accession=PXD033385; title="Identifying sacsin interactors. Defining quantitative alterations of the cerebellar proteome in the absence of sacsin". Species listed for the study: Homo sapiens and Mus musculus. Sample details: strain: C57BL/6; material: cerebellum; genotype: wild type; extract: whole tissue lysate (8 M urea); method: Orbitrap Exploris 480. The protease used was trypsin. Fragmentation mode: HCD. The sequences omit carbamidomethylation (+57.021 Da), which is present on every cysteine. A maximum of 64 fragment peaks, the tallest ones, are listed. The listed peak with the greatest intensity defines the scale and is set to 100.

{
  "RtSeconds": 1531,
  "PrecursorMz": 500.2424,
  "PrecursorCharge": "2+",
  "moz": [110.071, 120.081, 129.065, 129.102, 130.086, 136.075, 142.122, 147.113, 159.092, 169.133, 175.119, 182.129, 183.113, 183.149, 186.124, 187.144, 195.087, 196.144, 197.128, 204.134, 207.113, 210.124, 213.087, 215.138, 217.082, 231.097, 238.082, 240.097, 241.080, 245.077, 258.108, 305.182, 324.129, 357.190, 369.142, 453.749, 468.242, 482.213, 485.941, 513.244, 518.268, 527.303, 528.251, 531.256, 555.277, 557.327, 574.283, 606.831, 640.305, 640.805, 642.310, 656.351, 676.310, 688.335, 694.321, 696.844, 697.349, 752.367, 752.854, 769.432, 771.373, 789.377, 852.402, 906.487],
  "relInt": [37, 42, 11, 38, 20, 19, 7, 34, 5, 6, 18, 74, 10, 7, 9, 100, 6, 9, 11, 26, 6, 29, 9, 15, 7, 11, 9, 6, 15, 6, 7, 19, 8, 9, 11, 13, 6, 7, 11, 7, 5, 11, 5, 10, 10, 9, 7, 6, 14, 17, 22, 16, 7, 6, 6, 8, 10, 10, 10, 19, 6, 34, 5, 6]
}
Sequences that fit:
#1 [Gln->pyro-Glu]-QVFSSYTGK	0.99
Calculated monoisotopic mass: 998.4709 Da
Precursor mass error: -0.7 ppm
Matched intensity: 31%
Backbone bonds with an ion: 7 of 8
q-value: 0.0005
Observed mass: 998.470 Da
Explained peaks: F immonium = 120.081, y1-H2O+ = 129.102, y7+ = 789.377, y1+ = 147.113, y2+ = 204.134, y6+ = 642.310, y1-NH3+ = 130.086, Y immonium = 136.075, y3+ = 305.182, y5+ = 555.277, a2+ = 183.113, y2-H2O+ = 186.124, y7-H2O+ = 771.373, y4+ = 468.242
Further peaks fit a co-eluting peptide: TIEEQLDEEHLESHRK, charge 4, m/z 498.99; its peaks: b2+ = 215.138, y4+ = 527.303, y5+ = 656.351, y6+ = 769.432, y7+ = 906.487